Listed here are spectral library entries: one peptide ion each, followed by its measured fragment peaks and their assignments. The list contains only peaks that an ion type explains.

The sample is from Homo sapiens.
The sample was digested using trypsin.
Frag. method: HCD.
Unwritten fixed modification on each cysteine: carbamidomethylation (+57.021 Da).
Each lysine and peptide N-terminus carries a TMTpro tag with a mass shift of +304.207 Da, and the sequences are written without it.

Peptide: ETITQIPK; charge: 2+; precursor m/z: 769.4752
230.113 3 int(TQ)
305.215 10 tag ion
406.263 4 a1+
434.258 19 b1+
444.244 2 int(TITQ)
451.321 12 y1+
507.310 3 a2+
517.295 2 b2-H2O+
535.305 21 b2+
548.373 100 y2+
620.393 7 a3+
630.377 4 b3-H2O+
648.389 19 b3+
661.457 10 y3+
731.424 6 b4-H2O+
749.436 17 b4+
772.489 2 y4-NH3+
789.517 3 y4+
849.500 9 a5+
859.484 14 b5-H2O+
877.494 50 b5+
890.566 6 y5+
962.584 6 a6+
972.566 2 b6-H2O+
990.579 33 b6+
1104.693 2 y7+
1105.694 2 y7+ isotope
Posterior probability: 99%

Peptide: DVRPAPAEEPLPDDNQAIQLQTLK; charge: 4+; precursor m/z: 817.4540
213.087 3 int(PD)
214.155 4 int(IQ-CO)
242.150 8 int(IQ)
305.215 9 tag ion
328.114 5 int(PDD)
388.254 3 y4-H2O++
420.243 11 b1+
442.157 11 int(PDDN)
451.321 46 y1+
564.404 19 y2+
570.215 9 int(PDDNQ)
570.820 4 b8++
635.341 20 b9++
641.251 3 int(PDDNQA)
665.452 22 y3+
683.868 15 b10++
731.405 3 b11-H2O++
740.409 100 b11++
775.500 4 y4-H2O+
776.491 6 y4-NH3+
793.510 12 y4+
846.450 12 b13++
903.962 17 b14++
906.597 8 y5+
960.984 12 b15++
1017.629 3 y6-NH3+
1025.015 13 b16++
1034.657 3 y6+
1052.021 4 b17-NH3++
1060.531 9 b17++
1061.031 14 b17++ isotope
1117.075 4 b18++
1269.680 5 b9+
1479.812 7 b11+
Posterior probability: 99%

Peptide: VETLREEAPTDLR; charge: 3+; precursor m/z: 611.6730
112.087 3 R-NH3 immonium
158.092 5 y1-NH3+
175.119 24 y1+
217.082 2 int(TD)
271.176 6 y2-NH3+
288.202 100 y2+
305.215 3 tag ion
314.134 3 int(PTD)
404.283 3 b1+
452.283 2 b5++
533.325 5 b2+
581.324 5 b7++
584.300 2 y5-NH3+
601.328 6 y5+
616.364 2 b3-H2O+
616.843 5 b8++
634.376 4 b3+
650.845 3 y11++
672.366 6 y6+
747.457 2 b4+
773.406 28 b11++
801.409 4 y7+
930.452 4 y8+
1069.525 2 y9-NH3+
1412.692 2 y12-NH3+
Posterior probability: 99%

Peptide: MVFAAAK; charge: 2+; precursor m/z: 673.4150
120.081 6 F immonium
305.215 58 tag ion
318.180 6 int(VFA)
408.261 31 a1+
436.256 100 b1+
451.321 55 y1+
507.330 16 a2+
522.357 42 y2+
535.323 58 b2+
593.394 46 y3+
654.397 13 a3+
664.430 30 y4+
682.392 58 b3+
725.434 9 a4+
753.428 61 b4+
796.471 3 a5+
811.499 36 y5+
824.466 54 b5+
895.502 22 b6+
910.568 19 y6+
Posterior probability: 99%